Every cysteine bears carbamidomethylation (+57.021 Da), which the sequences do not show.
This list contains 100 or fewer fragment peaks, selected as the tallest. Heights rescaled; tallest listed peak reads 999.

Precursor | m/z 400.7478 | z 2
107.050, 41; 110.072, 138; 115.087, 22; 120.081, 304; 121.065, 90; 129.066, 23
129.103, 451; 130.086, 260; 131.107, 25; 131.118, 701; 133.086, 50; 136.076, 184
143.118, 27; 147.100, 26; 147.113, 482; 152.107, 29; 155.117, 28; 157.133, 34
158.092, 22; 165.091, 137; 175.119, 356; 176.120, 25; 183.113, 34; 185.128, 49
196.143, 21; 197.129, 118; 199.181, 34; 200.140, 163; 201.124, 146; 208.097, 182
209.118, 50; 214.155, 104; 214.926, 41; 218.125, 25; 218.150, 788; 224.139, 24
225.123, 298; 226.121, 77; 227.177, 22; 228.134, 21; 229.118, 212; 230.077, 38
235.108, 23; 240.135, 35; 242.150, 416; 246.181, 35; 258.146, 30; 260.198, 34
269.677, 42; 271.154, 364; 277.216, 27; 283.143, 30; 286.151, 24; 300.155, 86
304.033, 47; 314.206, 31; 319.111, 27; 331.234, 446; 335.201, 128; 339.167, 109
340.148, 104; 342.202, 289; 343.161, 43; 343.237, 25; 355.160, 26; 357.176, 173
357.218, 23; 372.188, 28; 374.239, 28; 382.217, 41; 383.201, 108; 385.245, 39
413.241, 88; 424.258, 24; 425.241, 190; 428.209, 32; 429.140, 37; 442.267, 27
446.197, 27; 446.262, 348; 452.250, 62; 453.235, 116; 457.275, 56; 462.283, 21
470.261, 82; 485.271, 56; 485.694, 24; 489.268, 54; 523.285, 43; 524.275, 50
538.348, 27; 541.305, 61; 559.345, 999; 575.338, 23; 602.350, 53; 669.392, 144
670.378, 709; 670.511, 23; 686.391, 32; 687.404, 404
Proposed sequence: LQLDIAK
Confidence: very high
Not ruled out: none in contention
Molecular formula: C36H65N9O11; Monoisotopic mass: 799.4804 Da; Cleavages seen: 6 of 6
Identified fragments:
  147.113 y1+
  218.150 y2+
  331.234 y3+
  446.262 y4+
  559.345 y5+
  687.404 y6+
  242.150 b2+
  470.261 b4+
  129.103 y1-H2O+
  130.086 y1-NH3+
  200.140 y2-H2O+
  201.124 y2-NH3+
  314.206 y3-NH3+
  669.392 y6-H2O+
  670.378 y6-NH3+
  335.201 y6-H2O++
  224.139 b2-H2O+
  225.123 b2-NH3+
  452.250 b4-H2O+
  453.235 b4-NH3+
  214.155 a2+
  442.267 a4+
  157.133 IA-CO internal
  185.128 IA internal
  229.118 LD internal
  300.155 DIA internal
  342.202 LDI internal
  357.176 QLD internal
  413.241 LDIA internal
Probably mixed in: KENILIDNLK/3 at m/z 400.57, with b2+ 258.146, y2+ 260.198, b3+ 372.188, y3+ 374.239, b4+ 485.271, y4+ 489.268, y5+ 602.350

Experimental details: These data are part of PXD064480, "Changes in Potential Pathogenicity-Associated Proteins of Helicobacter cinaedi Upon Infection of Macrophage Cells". The sample analysed here came from Helicobacter cinaedi CCUG 18818 = ATCC BAA-847. Recorded for this sample: strain: ATCC BAA-847. Proteolytic enzyme: trypsin. Data acquired on Q Exactive HF.